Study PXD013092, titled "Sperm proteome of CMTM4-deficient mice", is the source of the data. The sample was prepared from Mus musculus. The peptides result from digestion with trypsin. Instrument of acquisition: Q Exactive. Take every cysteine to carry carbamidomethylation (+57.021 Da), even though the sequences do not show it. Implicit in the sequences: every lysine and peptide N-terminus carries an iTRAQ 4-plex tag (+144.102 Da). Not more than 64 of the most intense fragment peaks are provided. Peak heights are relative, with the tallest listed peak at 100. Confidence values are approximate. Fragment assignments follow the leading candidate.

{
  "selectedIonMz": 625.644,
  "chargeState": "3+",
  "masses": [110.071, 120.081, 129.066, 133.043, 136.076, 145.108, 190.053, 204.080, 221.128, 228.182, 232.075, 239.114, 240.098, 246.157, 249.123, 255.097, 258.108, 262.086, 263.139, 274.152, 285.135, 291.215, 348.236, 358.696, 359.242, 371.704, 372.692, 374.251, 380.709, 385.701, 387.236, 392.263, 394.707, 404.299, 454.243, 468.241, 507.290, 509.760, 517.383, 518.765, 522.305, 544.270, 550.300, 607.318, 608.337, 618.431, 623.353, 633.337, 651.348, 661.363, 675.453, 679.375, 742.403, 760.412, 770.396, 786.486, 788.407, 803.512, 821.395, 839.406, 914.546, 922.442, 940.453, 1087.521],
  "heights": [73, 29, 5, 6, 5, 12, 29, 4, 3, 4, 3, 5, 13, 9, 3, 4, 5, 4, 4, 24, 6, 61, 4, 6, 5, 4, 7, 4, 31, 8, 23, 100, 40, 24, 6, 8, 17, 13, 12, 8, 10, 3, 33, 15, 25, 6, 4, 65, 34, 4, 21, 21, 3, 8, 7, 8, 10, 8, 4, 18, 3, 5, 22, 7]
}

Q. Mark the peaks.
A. 291.215 = y1 | 392.263 = y2 | 507.290 = y3 | 608.337 = y4 | 679.375 = y5 | 839.406 = y6 | 940.453 = y7 | 1087.521 = y8 | 544.270 = y8²⁺ | 274.152 = b1 | 387.236 = b2 | 550.300 = b3 | 651.348 = b4 | 788.407 = b5 | 394.707 = b5²⁺ | 468.241 = b6²⁺ | 518.765 = b7²⁺ | 374.251 = y2-H2O | 661.363 = y5-H2O | 821.395 = y6-H2O | 922.442 = y7-H2O | 633.337 = b4-H2O | 770.396 = b5-H2O | 385.701 = b5-H2O²⁺ | 509.760 = b7-H2O²⁺ | 246.157 = a1 | 359.242 = a2 | 522.305 = a3 | 623.353 = a4 | 760.412 = a5 | 204.080 = internal-CA-CO | 221.128 = internal-FT-CO | 232.075 = internal-CA | 239.114 = internal-TH | 249.123 = internal-FT | 262.086 = internal-TC | 285.135 = internal-HF | 110.071 = imm. H | 120.081 = imm. F | 133.043 = imm. C(cam) | 136.076 = imm. Y | 145.108 = tag ion

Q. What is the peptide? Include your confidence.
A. EIYTHFTCATDTK (very strong, 99%)

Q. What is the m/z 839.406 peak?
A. m/z 839.406, ion y6, the last 6 residues (CATDTK), charge 1+.